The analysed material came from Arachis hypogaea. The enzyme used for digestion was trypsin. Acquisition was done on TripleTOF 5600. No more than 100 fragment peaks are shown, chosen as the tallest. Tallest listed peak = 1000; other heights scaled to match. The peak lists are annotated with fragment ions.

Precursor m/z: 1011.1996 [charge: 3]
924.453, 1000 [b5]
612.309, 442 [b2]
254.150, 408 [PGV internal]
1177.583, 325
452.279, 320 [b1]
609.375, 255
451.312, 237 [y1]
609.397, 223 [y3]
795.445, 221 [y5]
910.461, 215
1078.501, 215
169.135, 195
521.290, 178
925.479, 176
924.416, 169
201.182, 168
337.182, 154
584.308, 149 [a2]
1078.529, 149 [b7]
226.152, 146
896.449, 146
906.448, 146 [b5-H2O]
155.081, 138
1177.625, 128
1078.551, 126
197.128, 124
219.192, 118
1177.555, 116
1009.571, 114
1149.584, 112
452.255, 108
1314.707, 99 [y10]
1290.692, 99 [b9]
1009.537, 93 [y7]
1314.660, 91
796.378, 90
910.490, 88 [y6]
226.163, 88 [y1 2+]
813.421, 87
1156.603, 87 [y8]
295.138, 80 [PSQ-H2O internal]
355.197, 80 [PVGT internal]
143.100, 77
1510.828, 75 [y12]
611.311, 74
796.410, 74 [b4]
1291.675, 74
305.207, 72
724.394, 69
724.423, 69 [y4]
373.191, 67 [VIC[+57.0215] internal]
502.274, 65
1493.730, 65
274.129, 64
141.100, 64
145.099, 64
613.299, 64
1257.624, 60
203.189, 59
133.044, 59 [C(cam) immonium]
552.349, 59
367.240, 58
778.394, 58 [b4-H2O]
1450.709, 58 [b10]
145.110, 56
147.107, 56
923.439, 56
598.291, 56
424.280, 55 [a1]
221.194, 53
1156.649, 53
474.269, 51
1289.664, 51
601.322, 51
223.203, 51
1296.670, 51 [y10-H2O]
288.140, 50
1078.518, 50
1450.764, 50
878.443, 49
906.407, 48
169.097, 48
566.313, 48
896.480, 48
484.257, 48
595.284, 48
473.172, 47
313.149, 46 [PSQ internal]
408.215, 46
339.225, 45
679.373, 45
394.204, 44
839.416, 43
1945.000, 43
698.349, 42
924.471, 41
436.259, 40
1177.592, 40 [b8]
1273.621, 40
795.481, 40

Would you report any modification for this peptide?
Yes (an iTRAQ 8-plex tag on the N-terminus, carbamidomethylation on C2, carbamidomethylation on C10 and an iTRAQ 8-plex tag on K23).

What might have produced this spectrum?
[+304.2054]-FC[+57.0215]PSQPGVIC[+57.0215]APVGTFVDADGTK[+304.2054] [0.99]